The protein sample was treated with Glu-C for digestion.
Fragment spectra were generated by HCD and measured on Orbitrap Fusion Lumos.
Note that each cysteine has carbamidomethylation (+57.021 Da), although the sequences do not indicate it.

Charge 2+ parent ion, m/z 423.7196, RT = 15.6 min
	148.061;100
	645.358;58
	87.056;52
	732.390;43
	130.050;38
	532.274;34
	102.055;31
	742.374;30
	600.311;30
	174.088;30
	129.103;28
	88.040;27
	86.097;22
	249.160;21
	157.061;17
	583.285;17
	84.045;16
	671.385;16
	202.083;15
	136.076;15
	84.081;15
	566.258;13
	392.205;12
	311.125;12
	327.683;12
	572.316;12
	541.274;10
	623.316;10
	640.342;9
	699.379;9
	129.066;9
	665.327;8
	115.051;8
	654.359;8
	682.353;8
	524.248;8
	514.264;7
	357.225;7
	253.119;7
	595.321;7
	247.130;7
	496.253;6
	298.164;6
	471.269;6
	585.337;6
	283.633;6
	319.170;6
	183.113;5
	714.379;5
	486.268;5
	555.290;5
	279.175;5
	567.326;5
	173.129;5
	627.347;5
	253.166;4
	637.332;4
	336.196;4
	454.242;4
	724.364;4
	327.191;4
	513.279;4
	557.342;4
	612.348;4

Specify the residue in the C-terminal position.
That is glutamate (E).

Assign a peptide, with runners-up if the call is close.
* NSLREVE, 0.99

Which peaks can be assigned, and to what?
84.05,immonium E-H2O
86.10,immonium L/I
87.06,a1
102.06,immonium E
130.05,y1-H2O
148.06,y1
174.09,a2
202.08,b2
247.13,y2
357.23,SLR internal
454.24,b4-NH3
471.27,b4
486.27,SLRE internal
514.26,y4-H2O
532.27,y4
572.32,a5
583.29,b5-NH3
600.31,b5
627.35,y5-H2O
645.36,y5
671.39,a6
682.35,b6-NH3
699.38,b6
714.38,y6-H2O
732.39,y6